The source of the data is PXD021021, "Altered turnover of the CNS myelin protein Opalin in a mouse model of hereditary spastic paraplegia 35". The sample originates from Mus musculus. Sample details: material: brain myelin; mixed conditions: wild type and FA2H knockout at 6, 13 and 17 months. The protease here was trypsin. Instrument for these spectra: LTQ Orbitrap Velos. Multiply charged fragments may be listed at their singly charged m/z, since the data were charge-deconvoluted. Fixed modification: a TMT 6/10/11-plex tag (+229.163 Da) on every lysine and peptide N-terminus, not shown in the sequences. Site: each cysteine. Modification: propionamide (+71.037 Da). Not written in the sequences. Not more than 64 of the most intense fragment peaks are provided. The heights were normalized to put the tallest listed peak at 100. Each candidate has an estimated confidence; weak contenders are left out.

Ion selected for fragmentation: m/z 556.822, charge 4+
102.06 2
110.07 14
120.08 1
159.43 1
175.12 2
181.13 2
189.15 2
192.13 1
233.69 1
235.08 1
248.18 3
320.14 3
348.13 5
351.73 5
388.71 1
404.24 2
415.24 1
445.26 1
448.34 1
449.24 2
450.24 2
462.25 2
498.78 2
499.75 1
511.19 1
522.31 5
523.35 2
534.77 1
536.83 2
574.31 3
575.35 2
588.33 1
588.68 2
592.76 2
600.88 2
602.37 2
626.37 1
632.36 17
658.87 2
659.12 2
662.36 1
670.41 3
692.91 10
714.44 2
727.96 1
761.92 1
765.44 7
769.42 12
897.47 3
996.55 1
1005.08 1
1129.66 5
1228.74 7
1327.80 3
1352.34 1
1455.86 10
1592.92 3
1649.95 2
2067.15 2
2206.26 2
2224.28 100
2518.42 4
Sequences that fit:
  KDLEQGVVGAHGLLCR | 0.99
Formula: C91[13C]8H168N26[15N]2O27S
Cleavages seen: 11 of 15
Protein's organism: Mus musculus
Precursor neutral mass: 2223.259 Da
Interpreted peaks: imm E (102.06); imm H (110.07); y1 (175.12); b2++ (351.73); y8++ (449.24); y3 (462.25); y9++ (498.78); b5++ (536.83); y5 (632.36); b9++ (692.91); y14++ (761.92); y6 (769.42); y8 (897.47); y9 (996.55); b6 (1129.66); b7 (1228.74); b8 (1327.80); b10 (1455.86); b11 (1592.92); b12 (1649.95); p (2224.28)